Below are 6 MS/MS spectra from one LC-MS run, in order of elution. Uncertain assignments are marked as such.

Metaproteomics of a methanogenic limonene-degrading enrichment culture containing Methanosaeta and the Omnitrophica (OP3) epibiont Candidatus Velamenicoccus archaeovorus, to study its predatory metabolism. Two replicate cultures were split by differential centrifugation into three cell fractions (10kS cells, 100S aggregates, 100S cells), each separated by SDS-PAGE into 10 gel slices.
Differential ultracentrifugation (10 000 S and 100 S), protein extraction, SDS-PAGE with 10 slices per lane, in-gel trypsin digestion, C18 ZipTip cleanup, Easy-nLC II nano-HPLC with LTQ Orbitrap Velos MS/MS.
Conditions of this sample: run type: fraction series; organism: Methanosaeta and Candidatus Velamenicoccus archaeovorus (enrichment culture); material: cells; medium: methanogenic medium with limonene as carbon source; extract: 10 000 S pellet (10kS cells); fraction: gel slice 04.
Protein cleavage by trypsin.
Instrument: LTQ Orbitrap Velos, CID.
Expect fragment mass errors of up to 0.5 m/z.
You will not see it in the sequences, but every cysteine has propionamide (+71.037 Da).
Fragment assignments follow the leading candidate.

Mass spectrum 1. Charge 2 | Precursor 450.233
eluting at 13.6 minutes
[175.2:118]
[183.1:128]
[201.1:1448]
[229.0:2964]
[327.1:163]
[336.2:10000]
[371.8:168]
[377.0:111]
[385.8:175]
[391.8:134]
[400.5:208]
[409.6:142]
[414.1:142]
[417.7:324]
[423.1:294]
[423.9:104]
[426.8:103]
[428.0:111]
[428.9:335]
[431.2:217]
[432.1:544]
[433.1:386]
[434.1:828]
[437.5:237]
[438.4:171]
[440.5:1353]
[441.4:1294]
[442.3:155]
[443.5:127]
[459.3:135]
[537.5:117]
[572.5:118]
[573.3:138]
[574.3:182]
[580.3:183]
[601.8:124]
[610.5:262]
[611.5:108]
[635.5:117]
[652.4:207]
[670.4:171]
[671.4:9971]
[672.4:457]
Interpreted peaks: 671.4 (y7), 336.2 (y7(2+)), 229.0 (b2 +VE), 423.1 (b4-H2O), 201.1 (a2), 423.9 (b4-H2O isotope), 672.4 (y7 isotope)
Sequence: VEPDGGVAR (confidence 85%)
Measured neutral mass: 898.451 Da

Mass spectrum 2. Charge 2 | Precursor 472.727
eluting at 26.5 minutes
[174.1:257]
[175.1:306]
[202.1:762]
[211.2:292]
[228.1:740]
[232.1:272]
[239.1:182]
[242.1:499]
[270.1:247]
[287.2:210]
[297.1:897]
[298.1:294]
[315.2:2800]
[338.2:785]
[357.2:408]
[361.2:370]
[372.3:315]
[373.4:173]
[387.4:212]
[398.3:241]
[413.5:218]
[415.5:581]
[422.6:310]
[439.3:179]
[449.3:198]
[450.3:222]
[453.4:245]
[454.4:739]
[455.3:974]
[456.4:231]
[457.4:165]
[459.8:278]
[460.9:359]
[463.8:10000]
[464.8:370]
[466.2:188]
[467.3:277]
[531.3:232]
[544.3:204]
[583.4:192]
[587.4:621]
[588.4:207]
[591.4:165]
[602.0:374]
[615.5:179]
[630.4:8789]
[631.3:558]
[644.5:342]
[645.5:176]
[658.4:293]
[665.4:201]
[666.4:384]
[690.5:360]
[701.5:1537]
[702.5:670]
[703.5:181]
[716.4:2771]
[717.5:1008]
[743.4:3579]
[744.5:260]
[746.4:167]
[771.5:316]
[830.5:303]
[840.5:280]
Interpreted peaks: no ion series assigned
Sequence: no peptide assigned
Measured neutral mass: 943.439 Da

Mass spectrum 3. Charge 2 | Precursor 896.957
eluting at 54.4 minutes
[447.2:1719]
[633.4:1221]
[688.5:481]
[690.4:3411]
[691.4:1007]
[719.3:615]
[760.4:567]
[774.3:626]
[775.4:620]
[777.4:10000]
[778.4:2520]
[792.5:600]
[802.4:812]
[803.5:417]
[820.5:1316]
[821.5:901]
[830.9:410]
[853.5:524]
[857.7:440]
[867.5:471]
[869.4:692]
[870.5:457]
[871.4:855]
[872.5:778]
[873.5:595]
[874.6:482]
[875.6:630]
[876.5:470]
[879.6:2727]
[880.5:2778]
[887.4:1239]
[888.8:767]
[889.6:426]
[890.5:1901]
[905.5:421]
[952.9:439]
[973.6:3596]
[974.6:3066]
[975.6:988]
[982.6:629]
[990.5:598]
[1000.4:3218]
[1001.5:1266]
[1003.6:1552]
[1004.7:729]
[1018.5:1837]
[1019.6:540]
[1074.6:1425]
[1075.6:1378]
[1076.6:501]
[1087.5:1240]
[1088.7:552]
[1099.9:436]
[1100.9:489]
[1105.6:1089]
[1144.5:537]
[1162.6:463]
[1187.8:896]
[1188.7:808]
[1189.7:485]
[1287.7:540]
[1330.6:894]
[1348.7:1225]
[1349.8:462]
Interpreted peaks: 688.5 (y6), 775.4 (y7 +S), 973.6 (y9 +PT), 1074.6 (y10 +T), 1187.8 (y11 +L), 719.3 (b6), 820.5 (b7 +T), 1018.5 (b9 +PT), 1105.6 (b10 +S), 802.4 (b7-H2O), 1087.5 (b10-H2O), 792.5 (a7), 990.5 (a9), 821.5 (b7 isotope), 1019.6 (b9 isotope), 1088.7 (b10-H2O isotope), 1188.7 (y11 isotope)
Sequence: EYDVVLTPTSPTPAFR (confidence 90%)
Measured neutral mass: 1791.899 Da

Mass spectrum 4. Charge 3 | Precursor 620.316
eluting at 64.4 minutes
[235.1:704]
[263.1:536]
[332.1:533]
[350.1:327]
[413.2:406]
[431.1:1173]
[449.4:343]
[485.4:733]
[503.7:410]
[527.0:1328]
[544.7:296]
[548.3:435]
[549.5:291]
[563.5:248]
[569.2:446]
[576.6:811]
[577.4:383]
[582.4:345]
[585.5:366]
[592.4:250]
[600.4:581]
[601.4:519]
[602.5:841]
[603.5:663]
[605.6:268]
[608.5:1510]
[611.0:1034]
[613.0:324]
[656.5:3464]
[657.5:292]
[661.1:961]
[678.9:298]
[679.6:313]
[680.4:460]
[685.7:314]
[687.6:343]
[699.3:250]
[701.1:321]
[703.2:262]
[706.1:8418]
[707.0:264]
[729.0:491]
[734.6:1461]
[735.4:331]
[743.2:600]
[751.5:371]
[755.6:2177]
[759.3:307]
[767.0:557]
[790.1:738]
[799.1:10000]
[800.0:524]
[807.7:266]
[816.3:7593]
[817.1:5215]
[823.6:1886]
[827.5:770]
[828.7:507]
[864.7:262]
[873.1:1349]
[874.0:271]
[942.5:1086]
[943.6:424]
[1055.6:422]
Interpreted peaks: 485.4 (y4), 600.4 (y5 +D), 699.3 (y6 +V), 613.0 (y11(2+)), 656.5 (y12(2+) +S), 706.1 (y13(2+) +V), 755.6 (y14(2+) +V), 799.1 (y15(2+) +S), 263.1 (b2 +DF), 350.1 (b3 +S), 548.3 (b5 +VV), 332.1 (b3-H2O), 431.1 (b4-H2O), 235.1 (a2)
Sequence: DFSVVSSMGHIVDLPQK (confidence 99%)
Measured neutral mass: 1857.926 Da

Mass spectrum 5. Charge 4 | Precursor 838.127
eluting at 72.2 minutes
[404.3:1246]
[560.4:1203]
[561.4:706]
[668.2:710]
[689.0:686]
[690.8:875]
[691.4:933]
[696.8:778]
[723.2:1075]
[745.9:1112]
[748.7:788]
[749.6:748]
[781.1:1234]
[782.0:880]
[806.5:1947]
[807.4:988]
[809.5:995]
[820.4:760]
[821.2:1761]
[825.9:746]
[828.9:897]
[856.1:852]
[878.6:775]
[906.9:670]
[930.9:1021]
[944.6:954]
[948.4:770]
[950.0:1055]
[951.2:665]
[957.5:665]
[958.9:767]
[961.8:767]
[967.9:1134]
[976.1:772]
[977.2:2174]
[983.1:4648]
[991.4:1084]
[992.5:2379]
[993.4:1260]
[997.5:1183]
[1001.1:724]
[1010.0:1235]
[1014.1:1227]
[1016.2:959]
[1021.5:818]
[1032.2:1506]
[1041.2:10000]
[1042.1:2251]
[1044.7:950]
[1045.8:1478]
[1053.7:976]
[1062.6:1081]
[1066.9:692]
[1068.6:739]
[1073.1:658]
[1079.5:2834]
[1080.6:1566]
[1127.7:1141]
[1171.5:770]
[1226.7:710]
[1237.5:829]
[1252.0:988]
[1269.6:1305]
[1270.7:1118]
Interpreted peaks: no ion series assigned
Sequence: no peptide assigned
Measured neutral mass: 3348.479 Da

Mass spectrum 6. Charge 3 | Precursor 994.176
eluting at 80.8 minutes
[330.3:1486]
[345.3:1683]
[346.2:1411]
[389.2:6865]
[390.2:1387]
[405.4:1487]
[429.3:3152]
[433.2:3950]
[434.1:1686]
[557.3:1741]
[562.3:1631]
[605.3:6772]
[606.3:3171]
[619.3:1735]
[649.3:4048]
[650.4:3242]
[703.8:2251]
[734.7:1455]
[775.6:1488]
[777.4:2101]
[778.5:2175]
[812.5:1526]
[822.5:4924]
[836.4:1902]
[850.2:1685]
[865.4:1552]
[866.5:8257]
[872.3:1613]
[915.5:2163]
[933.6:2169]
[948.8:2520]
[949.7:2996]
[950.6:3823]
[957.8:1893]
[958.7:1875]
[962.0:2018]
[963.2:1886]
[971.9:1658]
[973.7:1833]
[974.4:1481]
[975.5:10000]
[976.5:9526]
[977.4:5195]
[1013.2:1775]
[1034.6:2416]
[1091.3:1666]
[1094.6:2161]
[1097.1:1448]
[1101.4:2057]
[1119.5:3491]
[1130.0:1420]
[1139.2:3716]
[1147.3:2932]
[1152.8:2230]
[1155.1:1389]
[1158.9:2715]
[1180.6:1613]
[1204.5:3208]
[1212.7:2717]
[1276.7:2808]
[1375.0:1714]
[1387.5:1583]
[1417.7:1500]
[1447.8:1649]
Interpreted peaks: no ion series assigned
Sequence: no reliable match
Measured neutral mass: 2979.506 Da